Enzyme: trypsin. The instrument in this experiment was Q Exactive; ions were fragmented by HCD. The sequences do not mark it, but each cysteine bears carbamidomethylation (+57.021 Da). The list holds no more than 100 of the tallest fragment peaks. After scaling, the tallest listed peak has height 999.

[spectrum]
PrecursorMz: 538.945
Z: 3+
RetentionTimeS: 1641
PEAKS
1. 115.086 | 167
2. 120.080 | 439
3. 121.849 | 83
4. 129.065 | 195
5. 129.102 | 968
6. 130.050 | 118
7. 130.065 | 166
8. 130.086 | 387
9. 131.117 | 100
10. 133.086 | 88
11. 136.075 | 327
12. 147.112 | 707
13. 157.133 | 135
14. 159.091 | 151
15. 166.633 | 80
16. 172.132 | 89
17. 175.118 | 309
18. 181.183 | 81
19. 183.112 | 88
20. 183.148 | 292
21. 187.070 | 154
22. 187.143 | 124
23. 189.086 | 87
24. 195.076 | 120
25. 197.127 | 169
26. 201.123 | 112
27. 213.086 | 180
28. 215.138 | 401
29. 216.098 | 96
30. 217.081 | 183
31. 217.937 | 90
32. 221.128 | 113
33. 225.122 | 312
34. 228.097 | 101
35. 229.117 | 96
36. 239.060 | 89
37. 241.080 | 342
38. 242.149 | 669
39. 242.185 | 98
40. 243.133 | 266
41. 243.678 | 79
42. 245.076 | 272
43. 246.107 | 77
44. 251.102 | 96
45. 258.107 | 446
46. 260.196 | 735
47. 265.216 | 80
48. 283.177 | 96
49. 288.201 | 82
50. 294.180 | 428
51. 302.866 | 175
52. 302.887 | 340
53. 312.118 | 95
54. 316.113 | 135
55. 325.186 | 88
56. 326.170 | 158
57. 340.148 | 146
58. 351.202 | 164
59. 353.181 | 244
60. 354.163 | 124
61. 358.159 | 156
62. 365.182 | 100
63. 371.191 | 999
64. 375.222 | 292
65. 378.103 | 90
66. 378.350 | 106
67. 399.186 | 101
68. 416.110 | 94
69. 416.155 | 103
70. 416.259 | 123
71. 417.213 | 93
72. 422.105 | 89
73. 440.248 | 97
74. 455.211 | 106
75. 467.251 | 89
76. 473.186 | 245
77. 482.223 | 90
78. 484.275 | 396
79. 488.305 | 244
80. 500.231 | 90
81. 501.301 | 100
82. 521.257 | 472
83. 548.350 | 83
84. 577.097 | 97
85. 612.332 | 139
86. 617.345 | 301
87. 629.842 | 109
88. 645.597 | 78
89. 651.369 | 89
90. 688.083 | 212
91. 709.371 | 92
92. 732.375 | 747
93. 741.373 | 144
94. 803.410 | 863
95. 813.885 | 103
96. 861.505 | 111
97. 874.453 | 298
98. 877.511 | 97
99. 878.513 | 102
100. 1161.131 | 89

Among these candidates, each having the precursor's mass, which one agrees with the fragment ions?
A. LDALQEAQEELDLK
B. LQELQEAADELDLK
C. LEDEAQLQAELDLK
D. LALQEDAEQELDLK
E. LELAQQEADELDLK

B, namely LQELQEAADELDLK. Looking at matched b and y ions, we get 8 for A, 13 for B, 7 for C, 7 for D and 8 for E.

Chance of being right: 99%
Labelled peaks: 147.11 is y1, 260.20 is y2, 375.22 is y3, 488.31 is y4, 617.35 is y5, 732.38 is y6, 803.41 is y7, 874.45 is y8, 242.15 is b2, 371.19 is b3, 484.28 is b4, 612.33 is b5, 741.37 is b6, 129.10 is y1-H2O, 130.09 is y1-NH3, 242.19 is y2-H2O, 225.12 is b2-NH3, 353.18 is b3-H2O, 354.16 is b3-NH3, 467.25 is b4-NH3, 258.11 is int. AAD, 316.11 is int. ADE, 340.15 is int. DEL-H2O, 358.16 is int. DEL, 473.19 is int. DELD, 500.23 is int. ELQE